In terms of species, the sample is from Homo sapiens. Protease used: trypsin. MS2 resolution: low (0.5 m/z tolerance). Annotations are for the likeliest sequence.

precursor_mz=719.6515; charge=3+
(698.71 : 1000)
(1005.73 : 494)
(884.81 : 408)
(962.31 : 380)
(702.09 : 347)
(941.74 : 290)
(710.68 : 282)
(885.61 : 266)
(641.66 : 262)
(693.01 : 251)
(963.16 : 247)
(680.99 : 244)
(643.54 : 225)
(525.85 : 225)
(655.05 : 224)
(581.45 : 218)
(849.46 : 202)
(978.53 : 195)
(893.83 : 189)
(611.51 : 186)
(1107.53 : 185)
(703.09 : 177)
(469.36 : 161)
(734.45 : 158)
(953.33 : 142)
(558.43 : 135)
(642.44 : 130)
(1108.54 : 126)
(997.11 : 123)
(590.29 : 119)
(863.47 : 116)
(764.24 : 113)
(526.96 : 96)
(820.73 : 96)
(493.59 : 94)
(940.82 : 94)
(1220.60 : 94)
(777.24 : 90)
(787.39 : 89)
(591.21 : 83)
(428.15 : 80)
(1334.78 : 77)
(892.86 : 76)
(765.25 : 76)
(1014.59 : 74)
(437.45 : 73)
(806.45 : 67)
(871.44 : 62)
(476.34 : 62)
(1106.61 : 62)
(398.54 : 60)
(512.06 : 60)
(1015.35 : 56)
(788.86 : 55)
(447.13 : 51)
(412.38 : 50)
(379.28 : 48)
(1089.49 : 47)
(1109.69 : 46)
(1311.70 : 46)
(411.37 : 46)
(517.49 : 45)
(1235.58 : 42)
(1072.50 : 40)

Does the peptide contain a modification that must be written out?
Yes. What should be reported: oxidation on M2.

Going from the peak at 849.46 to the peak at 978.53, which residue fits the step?
The gap comes to 129.07. The residue that fits is glutamate (E), residue mass 129.04.

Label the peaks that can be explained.
476.34 = y(4) | 734.45 = y(6) | 849.46 = y(7) | 978.53 = y(8) | 1107.53 = y(9) | 1220.60 = y(10) | 1334.78 = y(11) | 893.83 = y(15)++ | 962.31 = y(16)++ | 412.38 = b(7)++ | 525.85 = b(9)++ | 655.05 = b(11)++ | 777.24 = b(13)++ | 1005.73 = b(17)++ | 1089.49 = y(9)-H2O | 806.45 = b(7)-NH3 | 581.45 = b(10)-H2O++ | 997.11 = b(17)-H2O++ | 469.36 = b(8)++ or b(4)-NH3 | 1108.54 = y(9) M+1

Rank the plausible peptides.
SM(ox)HNVTHNLEEDEEEVTK (99%)

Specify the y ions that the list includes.
y4, y6, y7, y8, y9, y10, y11, y15 and y16.

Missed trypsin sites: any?
No missed sites.

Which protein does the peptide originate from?
Protein FAM83B (FAM83B, Q5T0W9), residues 709 to 726.